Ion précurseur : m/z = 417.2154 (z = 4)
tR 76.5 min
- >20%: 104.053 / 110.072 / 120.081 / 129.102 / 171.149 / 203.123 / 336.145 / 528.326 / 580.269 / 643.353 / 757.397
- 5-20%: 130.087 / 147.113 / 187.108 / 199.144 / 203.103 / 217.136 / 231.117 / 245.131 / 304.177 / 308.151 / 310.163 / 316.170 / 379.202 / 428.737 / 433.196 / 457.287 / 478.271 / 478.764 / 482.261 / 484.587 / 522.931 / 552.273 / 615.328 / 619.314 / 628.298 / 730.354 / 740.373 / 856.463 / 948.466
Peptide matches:
* VDVRMIDFAHSTFK - 90%
Monoisotopic mass: 1664.8345 Da
Mass error: -1.2 ppm
Explained intensity: 36%
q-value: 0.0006
From protein: Inositol hexakisphosphate kinase 1 (Ip6k1, Q6PD10)
Species: Mus musculus
Observed mass: 1664.832 Da
Residues the ladder does not order: V3-A9, S11-F13
Ions assigned:
104.053,imm M
110.072,imm H
120.081,imm F
129.102,y1-H2O
130.087,y1-NH3
147.113,y1
187.108,a2
310.163,y5 2+
482.261,y4
484.587,y12 3+
522.931,y13 3+
619.314,y5

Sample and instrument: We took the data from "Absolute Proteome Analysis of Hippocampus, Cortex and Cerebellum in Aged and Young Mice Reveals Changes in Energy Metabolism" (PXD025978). Taxon: Mus musculus. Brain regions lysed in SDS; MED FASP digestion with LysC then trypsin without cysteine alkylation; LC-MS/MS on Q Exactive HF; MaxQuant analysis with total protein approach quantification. The sample: strain: C57BL/10J; extract: SDS lysate, MED FASP LysC and trypsin digest. Cleaved with trypsin. Instrument and fragmentation method: Q Exactive HF, HCD.